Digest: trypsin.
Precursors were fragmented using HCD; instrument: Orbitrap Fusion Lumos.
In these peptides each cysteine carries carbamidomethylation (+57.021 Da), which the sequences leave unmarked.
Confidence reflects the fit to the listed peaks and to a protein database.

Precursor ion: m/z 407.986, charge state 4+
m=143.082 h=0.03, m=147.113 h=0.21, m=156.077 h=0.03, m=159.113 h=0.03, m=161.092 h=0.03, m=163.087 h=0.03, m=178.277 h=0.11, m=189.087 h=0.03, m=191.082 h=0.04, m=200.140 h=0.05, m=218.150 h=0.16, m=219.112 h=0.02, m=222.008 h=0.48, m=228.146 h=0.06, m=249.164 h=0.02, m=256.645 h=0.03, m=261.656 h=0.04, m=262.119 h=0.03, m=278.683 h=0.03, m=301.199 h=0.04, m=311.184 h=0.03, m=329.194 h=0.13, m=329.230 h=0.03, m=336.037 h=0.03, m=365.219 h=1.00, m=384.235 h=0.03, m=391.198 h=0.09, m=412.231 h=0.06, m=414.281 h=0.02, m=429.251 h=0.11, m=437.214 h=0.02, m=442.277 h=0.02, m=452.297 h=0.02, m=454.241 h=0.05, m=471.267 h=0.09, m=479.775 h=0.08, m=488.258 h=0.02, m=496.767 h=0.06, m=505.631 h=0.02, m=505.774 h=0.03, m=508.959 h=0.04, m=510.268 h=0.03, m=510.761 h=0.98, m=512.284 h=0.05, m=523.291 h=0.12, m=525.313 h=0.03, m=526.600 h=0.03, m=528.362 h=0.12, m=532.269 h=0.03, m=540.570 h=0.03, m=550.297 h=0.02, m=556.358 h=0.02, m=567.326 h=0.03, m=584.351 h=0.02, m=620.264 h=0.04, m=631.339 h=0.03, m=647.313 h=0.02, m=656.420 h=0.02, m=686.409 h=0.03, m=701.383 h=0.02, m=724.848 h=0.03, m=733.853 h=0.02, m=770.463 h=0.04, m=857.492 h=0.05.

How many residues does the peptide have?
It contains 14 residues.

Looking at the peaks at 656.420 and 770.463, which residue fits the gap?
The gap comes to 114.043. The residue that fits is asparagine (N), residue mass 114.043.

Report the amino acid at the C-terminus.
Lysine, K.

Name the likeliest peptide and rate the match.
1) NLRSISTSNQPRKK (prob. 99%)

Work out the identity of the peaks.
147.113 -> y1, 200.140 -> a2, 384.235 -> b3, 414.281 -> y3-NH3, 429.251 -> y7++, 454.241 -> b4-NH3, 471.267 -> b4, 479.775 -> y8++, 505.631 -> y13+++, 523.291 -> y9++, 528.362 -> y4, 556.358 -> a5, 567.326 -> b5-NH3, 584.351 -> b5, 656.420 -> y5, 770.463 -> y6, 857.492 -> y7

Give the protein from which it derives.
Centrosomal protein of 162 kDa (CEP162, Q5TB80, Homo sapiens), residues 541 to 554.

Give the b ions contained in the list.
b3, b4 and b5.